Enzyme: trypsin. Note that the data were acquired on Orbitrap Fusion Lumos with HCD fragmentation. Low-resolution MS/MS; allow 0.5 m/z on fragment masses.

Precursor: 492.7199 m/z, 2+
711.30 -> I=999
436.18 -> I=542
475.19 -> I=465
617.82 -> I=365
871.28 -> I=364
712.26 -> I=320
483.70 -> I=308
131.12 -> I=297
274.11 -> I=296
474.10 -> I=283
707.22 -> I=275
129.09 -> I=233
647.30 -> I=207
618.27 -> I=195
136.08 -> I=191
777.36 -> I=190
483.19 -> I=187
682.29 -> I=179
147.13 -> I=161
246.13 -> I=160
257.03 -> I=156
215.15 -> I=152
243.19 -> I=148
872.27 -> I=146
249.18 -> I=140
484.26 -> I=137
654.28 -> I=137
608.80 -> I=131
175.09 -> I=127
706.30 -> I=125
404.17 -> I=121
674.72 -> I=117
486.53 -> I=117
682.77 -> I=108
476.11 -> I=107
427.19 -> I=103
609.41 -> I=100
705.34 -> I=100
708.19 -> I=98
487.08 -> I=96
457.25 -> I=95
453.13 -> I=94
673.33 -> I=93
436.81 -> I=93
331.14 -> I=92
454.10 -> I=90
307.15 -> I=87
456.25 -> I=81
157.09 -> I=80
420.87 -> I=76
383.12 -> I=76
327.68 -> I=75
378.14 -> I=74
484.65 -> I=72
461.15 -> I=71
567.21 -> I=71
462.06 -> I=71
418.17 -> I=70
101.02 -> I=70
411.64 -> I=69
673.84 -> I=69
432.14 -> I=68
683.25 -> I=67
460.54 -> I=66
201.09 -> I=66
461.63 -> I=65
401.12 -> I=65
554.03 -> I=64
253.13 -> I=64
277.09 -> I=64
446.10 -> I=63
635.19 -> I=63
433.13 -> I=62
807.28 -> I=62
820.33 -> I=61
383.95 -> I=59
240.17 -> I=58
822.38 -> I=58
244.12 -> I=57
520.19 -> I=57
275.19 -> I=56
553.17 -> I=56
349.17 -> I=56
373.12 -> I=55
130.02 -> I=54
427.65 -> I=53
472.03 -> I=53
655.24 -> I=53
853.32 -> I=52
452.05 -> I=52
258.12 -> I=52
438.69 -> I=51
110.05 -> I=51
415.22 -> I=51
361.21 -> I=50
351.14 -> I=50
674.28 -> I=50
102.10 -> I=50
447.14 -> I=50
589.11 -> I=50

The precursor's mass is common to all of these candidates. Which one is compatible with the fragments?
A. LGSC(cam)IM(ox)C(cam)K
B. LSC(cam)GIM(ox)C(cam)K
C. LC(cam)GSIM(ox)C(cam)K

Option C, LC(cam)GSIM(ox)C(cam)K.

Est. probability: 99%
Peaks accounted for:
| m/z | ion |
|---|---|
| 129.09 | y1-H2O |
| 147.13 | y1 |
| 246.13 | a2 |
| 274.11 | b2 |
| 307.15 | y2 |
| 331.14 | b3 |
| 418.17 | b4 |
| 436.18 | y3-H2O or y7 2+ |
| 483.70 | prec-H2O 2+ |
| 567.21 | y4 |
| 654.28 | y5 |
| 655.24 | y5 13C |
| 711.30 | y6 |
| 712.26 | y6 13C |
| 820.33 | b7-H2O |
| 853.32 | y7-H2O |
| 871.28 | y7 |
| 872.27 | y7 13C |